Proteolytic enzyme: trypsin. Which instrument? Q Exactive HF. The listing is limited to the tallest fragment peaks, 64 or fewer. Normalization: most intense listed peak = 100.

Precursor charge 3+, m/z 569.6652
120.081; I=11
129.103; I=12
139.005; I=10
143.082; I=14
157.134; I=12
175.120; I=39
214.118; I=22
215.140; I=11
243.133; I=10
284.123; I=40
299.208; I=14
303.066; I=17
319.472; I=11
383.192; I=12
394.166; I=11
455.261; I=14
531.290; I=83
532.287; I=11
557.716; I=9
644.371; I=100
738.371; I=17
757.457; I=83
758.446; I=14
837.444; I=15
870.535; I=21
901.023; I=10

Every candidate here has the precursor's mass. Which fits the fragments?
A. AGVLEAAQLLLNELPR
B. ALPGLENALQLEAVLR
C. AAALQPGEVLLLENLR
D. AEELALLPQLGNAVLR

Pick C, AAALQPGEVLLLENLR.

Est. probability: 99%
Peak identities: y1 = 175.120 | y4 = 531.290 | y5 = 644.371 | y6 = 757.457 | y7 = 870.535 | b2 = 143.082 | b3 = 214.118 | b5 = 455.261 | b8 = 738.371 | b9 = 837.444 | int LE-CO = 215.140 | int LE = 243.133 | int PGE = 284.123 | int PGEV = 383.192